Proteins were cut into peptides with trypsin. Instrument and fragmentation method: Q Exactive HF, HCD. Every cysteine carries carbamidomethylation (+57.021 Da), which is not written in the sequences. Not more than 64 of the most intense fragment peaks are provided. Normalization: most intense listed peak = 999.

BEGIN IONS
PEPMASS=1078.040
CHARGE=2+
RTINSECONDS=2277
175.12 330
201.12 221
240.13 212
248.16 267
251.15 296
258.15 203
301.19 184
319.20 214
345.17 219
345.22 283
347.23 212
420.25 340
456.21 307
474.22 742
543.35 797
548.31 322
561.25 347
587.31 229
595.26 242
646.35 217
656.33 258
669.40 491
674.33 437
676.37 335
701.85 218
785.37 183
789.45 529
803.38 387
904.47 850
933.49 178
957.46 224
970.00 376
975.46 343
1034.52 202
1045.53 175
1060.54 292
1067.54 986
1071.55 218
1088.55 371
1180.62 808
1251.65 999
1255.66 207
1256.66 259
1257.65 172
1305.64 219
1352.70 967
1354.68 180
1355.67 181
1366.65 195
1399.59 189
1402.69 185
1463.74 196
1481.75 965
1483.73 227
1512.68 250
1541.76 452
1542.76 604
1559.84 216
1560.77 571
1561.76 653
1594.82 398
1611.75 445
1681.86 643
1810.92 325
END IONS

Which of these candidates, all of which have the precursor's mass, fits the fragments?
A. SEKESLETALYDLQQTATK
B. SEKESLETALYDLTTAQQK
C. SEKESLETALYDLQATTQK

A: SEKESLETALYDLQQTATK.

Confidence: 99%
Assigned peaks:
248.16 y2
319.20 y3
420.25 y4
548.31 y5
676.37 y6
789.45 y7
904.47 y8
1067.54 y9
1180.62 y10
1251.65 y11
1352.70 y12
1481.75 y13
1594.82 y14
1681.86 y15
1810.92 y16
970.00 y17(2+)
1034.52 y18(2+)
345.17 b3
474.22 b4
561.25 b5
674.33 b6
803.38 b7
975.46 b9
1088.55 b10
1366.65 b12
301.19 y3-H2O
1463.74 y13-H2O
456.21 b4-H2O
656.33 b6-H2O
785.37 b7-H2O
957.46 b9-H2O
201.12 internal SL
240.13 internal EK-H2O
258.15 internal EK